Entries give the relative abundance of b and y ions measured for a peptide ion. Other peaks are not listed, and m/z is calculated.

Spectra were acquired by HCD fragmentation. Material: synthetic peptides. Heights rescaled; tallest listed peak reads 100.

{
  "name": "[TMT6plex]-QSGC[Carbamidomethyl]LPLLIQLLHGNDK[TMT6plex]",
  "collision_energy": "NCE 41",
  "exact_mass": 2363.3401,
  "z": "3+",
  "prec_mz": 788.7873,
  "productMz": [358.23, 376.28, 400.22, 445.26, 456.76, 491.30, 502.28, 605.35, 662.37, 775.40, 799.43, 872.45, 912.51, 985.53, 1025.59, 1098.62, 1153.65, 1211.70, 1266.74, 1339.76],
  "int": [12, 54, 28, 6, 2, 9, 7, 16, 58, 100, 38, 6, 10, 43, 6, 21, 1, 6, 1, 3],
  "ann": ["b1+", "y1+", "y5++", "b2+", "y6++", "y2+", "b3+", "y3+", "y4+", "b5+", "y5+", "b6+", "y6+", "b7+", "y7+", "b8+", "y8+", "b9+", "y9+", "b10+"]
}

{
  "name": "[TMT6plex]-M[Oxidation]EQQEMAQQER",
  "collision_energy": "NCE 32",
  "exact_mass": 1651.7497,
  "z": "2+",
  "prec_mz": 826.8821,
  "productMz": [175.12, 304.16, 377.21, 432.22, 446.20, 506.25, 560.28, 631.32, 634.31, 762.37, 891.41, 1019.46, 1022.45, 1093.49, 1147.52, 1221.54, 1276.56, 1478.65],
  "int": [100, 12, 27, 14, 11, 23, 17, 23, 10, 68, 56, 26, 33, 27, 47, 18, 64, 21],
  "ann": ["y1+", "y2+", "b1+", "y3+", "y7++", "b2+", "y4+", "y5+", "b3+", "b4+", "b5+", "y8+", "b6+", "b7+", "y9+", "b8+", "y10+", "b10+"]
}

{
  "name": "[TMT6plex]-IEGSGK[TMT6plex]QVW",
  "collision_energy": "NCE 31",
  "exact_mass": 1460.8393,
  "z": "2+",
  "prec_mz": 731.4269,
  "productMz": [205.10, 304.17, 343.25, 472.30, 515.82, 529.32, 579.85, 616.35, 629.38, 673.37, 789.48, 846.50, 933.54, 990.56, 1030.63, 1119.60, 1158.69],
  "int": [2, 1, 24, 27, 14, 5, 76, 6, 100, 3, 3, 7, 4, 22, 2, 27, 1],
  "ann": ["y1+", "y2+", "b1+", "b2+", "b6++", "b3+", "b7++", "b4+", "b8++", "b5+", "y4+", "y5+", "y6+", "y7+", "b6+", "y8+", "b7+"]
}

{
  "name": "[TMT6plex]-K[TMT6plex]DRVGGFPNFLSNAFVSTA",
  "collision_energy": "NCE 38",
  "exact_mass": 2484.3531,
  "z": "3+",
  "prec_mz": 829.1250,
  "productMz": [191.10, 278.13, 351.73, 536.34, 587.43, 609.87, 658.40, 702.46, 715.42, 788.95, 845.50, 889.01, 946.03, 981.55, 1055.09, 1104.62, 1218.74, 1429.83],
  "int": [20, 6, 4, 3, 3, 14, 5, 10, 65, 84, 38, 28, 100, 61, 16, 3, 3, 2],
  "ann": ["y2+", "y3+", "b2++", "b6++", "b1+", "b7++", "b8++", "b2+", "b9++", "b10++", "b11++", "b12++", "b13++", "b14++", "b15++", "b16++", "b7+", "b9+"]
}

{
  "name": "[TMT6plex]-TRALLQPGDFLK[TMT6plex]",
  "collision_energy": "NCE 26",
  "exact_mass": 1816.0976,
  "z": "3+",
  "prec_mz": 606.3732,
  "productMz": [376.28, 392.77, 453.27, 456.80, 489.36, 505.32, 533.83, 591.35, 636.43, 664.88, 721.42, 743.95, 751.46, 784.52, 808.48, 905.53, 912.58, 1181.68],
  "int": [17, 4, 45, 62, 15, 5, 10, 100, 46, 16, 10, 2, 6, 4, 5, 32, 24, 2],
  "ann": ["y1+", "b5++", "y6++", "b6++", "y2+", "b7++", "b8++", "b9++", "y3+", "b10++", "b11++", "y11++", "y4+", "b5+", "y5+", "y6+", "b6+", "b9+"]
}

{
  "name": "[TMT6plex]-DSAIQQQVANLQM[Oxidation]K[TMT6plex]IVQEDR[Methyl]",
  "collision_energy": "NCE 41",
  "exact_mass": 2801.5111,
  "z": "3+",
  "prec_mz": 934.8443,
  "productMz": [189.13, 304.16, 345.20, 432.23, 503.27, 561.26, 565.84, 616.35, 660.33, 744.41, 773.42, 872.47, 1000.53, 1099.59, 1130.67, 1170.63, 1284.67, 1397.76],
  "int": [66, 29, 33, 31, 100, 11, 7, 89, 11, 58, 10, 30, 25, 11, 4, 6, 8, 4],
  "ann": ["y1+", "y2+", "b1+", "b2+", "b3+", "y4+", "y7++", "b4+", "y5+", "b5+", "y6+", "b6+", "b7+", "b8+", "y7+", "b9+", "b10+", "b11+"]
}

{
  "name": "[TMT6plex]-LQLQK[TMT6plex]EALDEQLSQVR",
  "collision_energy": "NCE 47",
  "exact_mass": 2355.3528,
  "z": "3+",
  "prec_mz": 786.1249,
  "productMz": [175.12, 274.19, 343.25, 402.25, 471.31, 489.28, 535.36, 584.40, 599.88, 602.36, 635.40, 691.94, 712.46, 730.42, 749.46, 813.98, 859.46, 974.49, 1087.57, 1158.61, 1287.65],
  "int": [81, 13, 100, 8, 97, 12, 9, 29, 26, 9, 12, 3, 28, 15, 20, 5, 43, 6, 3, 8, 4],
  "ann": ["y1+", "y2+", "b1+", "y3+", "b2+", "y4+", "b5++", "b3+", "b6++", "y5+", "b7++", "b8++", "b4+", "y6+", "b9++", "b10++", "y7+", "y8+", "y9+", "y10+", "y11+"]
}

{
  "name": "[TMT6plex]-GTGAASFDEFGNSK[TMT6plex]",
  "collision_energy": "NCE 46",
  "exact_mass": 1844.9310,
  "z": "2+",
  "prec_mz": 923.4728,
  "productMz": [287.19, 376.28, 388.24, 445.26, 463.31, 516.30, 577.35, 587.34, 634.37, 674.37, 781.44, 821.44, 910.48, 936.46, 1025.51, 1065.51],
  "int": [62, 35, 47, 96, 27, 100, 7, 48, 13, 24, 6, 4, 3, 28, 1, 5],
  "ann": ["b1+", "y1+", "b2+", "b3+", "y2+", "b4+", "y3+", "b5+", "y4+", "b6+", "y5+", "b7+", "y6+", "b8+", "y7+", "b9+"]
}

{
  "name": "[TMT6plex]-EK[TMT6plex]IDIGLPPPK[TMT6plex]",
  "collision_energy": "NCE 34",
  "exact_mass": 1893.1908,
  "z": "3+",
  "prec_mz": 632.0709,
  "productMz": [237.17, 285.69, 334.22, 358.74, 359.21, 376.28, 415.28, 472.79, 473.33, 529.34, 557.85, 570.38, 614.39, 662.92, 667.43, 716.47, 837.54, 944.58, 950.62, 1057.67, 1114.69, 1227.77],
  "int": [8, 57, 100, 3, 2, 19, 4, 85, 37, 12, 82, 46, 96, 12, 66, 1, 2, 4, 3, 1, 7, 13],
  "ann": ["y2++", "y3++", "y4++", "b2++", "b1+", "y1+", "b3++", "b4++", "y2+", "b5++", "b6++", "y3+", "b7++", "b8++", "y4+", "b2+", "y6+", "b4+", "y7+", "b5+", "b6+", "b7+"]
}

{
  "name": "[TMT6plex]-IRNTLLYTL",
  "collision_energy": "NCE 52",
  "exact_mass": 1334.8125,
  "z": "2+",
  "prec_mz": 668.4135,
  "productMz": [132.10, 233.15, 343.25, 357.73, 414.27, 470.81, 499.36, 613.40, 714.45, 827.53, 940.61],
  "int": [53, 47, 94, 100, 36, 10, 36, 19, 51, 35, 6],
  "ann": ["y1+", "y2+", "b1+", "b4++", "b5++", "b6++", "b2+", "b3+", "b4+", "b5+", "b6+"]
}

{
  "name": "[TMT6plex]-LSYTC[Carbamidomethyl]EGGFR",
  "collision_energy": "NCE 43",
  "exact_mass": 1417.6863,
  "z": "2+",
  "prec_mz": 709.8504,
  "productMz": [175.12, 322.19, 343.25, 379.21, 430.29, 436.23, 565.27, 593.35, 694.40, 725.30, 854.43, 983.47, 989.41, 1040.49, 1076.45, 1097.51],
  "int": [100, 11, 66, 9, 61, 87, 10, 38, 26, 9, 10, 6, 6, 7, 16, 4],
  "ann": ["y1+", "y2+", "b1+", "y3+", "b2+", "y4+", "y5+", "b3+", "b4+", "y6+", "b5+", "b6+", "y8+", "b7+", "y9+", "b8+"]
}

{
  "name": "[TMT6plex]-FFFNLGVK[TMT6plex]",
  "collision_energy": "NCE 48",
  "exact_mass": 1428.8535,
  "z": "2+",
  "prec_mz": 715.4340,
  "productMz": [376.28, 377.24, 475.34, 524.31, 532.37, 645.45, 671.38, 759.49, 785.42, 898.50, 906.56, 955.52, 1053.63],
  "int": [53, 100, 11, 49, 28, 10, 20, 5, 28, 4, 3, 5, 1],
  "ann": ["y1+", "b1+", "y2+", "b2+", "y3+", "y4+", "b3+", "y5+", "b4+", "b5+", "y6+", "b6+", "y7+"]
}

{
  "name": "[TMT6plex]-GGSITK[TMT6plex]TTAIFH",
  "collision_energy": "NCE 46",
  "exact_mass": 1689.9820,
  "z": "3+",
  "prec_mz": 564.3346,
  "productMz": [156.08, 287.19, 303.15, 344.21, 431.25, 501.82, 544.33, 552.34, 602.87, 638.39, 645.38, 1046.62],
  "int": [100, 3, 11, 4, 24, 21, 16, 23, 34, 11, 9, 2],
  "ann": ["y1+", "b1+", "y2+", "b2+", "b3+", "b6++", "b4+", "b7++", "b8++", "b9++", "b5+", "y7+"]
}

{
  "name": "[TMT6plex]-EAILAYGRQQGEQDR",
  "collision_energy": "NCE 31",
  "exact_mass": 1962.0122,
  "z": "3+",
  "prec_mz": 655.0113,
  "productMz": [175.12, 274.13, 290.15, 359.21, 418.20, 430.25, 430.70, 508.75, 537.26, 543.33, 547.25, 552.32, 604.27, 616.35, 618.79, 656.42, 680.38, 708.89, 710.85, 727.46, 732.33, 767.39, 773.41, 802.91, 837.44, 860.39, 890.52, 894.96, 947.54],
  "int": [100, 1, 4, 17, 22, 15, 2, 2, 2, 29, 2, 23, 16, 7, 3, 21, 11, 6, 10, 37, 9, 8, 39, 22, 11, 14, 7, 100, 3],
  "ann": ["y1+", "y4++", "y2+", "b1+", "y3+", "b2+", "y7++", "y8++", "y9++", "b3+", "y4+", "b8++", "y5+", "b9++", "y10++", "b4+", "b10++", "b11++", "y12++", "b5+", "y6+", "y13++", "b12++", "y14++", "b13++", "y7+", "b6+", "b14++", "b7+"]
}